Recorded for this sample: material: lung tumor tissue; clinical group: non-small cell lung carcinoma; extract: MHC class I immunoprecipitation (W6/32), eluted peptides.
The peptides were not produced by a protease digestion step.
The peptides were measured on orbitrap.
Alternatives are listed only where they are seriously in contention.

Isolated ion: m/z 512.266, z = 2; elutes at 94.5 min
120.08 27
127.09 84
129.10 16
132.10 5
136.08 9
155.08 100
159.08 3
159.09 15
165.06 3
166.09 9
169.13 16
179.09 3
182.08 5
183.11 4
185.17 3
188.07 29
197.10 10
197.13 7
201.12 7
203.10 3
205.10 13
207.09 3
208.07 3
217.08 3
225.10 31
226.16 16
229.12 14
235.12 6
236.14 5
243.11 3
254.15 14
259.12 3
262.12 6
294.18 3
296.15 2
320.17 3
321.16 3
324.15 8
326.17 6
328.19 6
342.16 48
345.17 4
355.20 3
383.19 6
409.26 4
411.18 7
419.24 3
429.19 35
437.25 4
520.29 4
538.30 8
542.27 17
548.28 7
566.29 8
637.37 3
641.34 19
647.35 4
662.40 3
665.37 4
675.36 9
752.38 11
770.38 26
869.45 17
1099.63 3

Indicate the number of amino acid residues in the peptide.
Residue count: 9.

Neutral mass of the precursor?
1022.517 Da [(m/z − 1.00728) × 2].

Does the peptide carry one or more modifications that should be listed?
No, nothing to report.

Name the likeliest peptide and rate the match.
GPVEVISHW
P(correct): 0.99

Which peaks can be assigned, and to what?
a_2 at 127.09, b_2 at 155.08, immonium W at 159.09, internal PV-CO at 169.13, internal IS-H2O at 183.11, internal SH-CO at 197.10, internal PV at 197.13, internal IS at 201.12, y_1 at 205.10, internal SH-H2O at 207.09, internal SH at 225.10, a_3 at 226.16, internal VE at 229.12, b_3-H2O at 236.14, b_3 at 254.15, y_2-H2O at 324.15, internal PVE at 326.17, internal VEV at 328.19, y_2 at 342.16, a_4 at 355.20, b_4 at 383.19, y_3-H2O at 411.18, y_3 at 429.19, internal VISH at 437.25, y_4 at 542.27, y_5 at 641.34, y_6-H2O at 752.38, y_6 at 770.38, y_7 at 869.45

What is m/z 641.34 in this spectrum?
The ion y_5 gives the peak at m/z 641.34; it corresponds to the last 5 residues (VISHW), charge 1+.

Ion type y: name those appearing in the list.
y1, y2, y3, y4, y5, y6 and y7.

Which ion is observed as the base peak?
m/z 155.08 is assigned as b_2, that is, the first 2 residues (GP), charge 1+.

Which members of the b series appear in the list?
b2, b3 and b4.